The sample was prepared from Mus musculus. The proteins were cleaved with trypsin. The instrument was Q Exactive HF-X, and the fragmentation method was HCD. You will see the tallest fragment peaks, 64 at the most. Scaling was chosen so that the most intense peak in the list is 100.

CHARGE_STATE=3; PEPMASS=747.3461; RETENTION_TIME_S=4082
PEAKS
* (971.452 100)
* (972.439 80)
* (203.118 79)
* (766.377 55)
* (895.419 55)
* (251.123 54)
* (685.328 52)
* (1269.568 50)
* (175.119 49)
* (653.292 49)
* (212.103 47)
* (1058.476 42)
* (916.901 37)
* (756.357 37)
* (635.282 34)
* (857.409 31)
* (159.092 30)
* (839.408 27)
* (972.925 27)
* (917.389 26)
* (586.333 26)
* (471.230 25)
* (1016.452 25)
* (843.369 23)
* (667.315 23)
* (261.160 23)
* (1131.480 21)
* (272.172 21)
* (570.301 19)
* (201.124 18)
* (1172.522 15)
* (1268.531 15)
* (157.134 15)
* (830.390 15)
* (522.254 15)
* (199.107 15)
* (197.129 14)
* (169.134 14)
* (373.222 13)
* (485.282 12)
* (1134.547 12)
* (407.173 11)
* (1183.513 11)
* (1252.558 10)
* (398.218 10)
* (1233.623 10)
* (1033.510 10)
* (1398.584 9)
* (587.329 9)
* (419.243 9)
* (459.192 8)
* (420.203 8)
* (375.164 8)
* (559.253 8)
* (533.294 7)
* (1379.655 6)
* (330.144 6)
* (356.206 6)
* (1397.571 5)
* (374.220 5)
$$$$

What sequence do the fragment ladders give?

A neutral mass of 2239.016 Da follows from the precursor at m/z 747.3461 with charge 3+.

y series, read from the C-terminus, starting from water plus a proton (19.018):
y1 175.119: +156.101 = R
y3 419.243: +244.124 = a gap (could be F + P, or L/I + M, in either order)
y4 522.254: +103.011 = C
y5 653.292: +131.038 = M
y6 766.377: +113.085 = L/I
y7 895.419: +129.042 = E
y8 1058.476: +163.057 = Y
y9 1172.522: +114.046 = N
y10 1269.568: +97.046 = P
The whole peptide (MH+) lies 970.46 above the last y ion, matching an open gap

b series read N-terminus first; origin at a proton (1.007):
b ion 356.206: +355.199 = an open gap
b ion 471.230: +115.024 = D
b ion 570.301: +99.071 = V
b ion 685.328: +115.027 = D
b ion 756.357: +71.029 = A
b ion 857.409: +101.052 = T
b ion 971.452: +114.043 = N

That gives <355.199>DVDATNPNYELMC<244.124>R; these steps do not settle the rest. Read L as L or I.

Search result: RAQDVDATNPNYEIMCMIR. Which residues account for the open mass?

355.199 = RAQ (calculated 355.197)
244.124 = MI (calculated 244.125)
Calculated mass 2239.018 Da; observed 2239.016 Da.

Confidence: 99%
Peaks accounted for: y1 +R 175.119 | y3 +MI 419.243 | y4 +C 522.254 | y5 +M 653.292 | y6 +I 766.377 | y7 +E 895.419 | y8 +Y 1058.476 | y9 +N 1172.522 | y10 +P 1269.568 | y10^2 635.282 | b3 +RAQ 356.206 | b4 +D 471.230 | b5 +V 570.301 | b6 +D 685.328 | b7 +A 756.357 | b8 +T 857.409 | b9 +N 971.452 | y10-NH3 1252.558 | b6-H2O 667.315 | b8-H2O 839.408 | b8-H2O^2 420.203 | internal NP 212.103 | internal PNY 375.164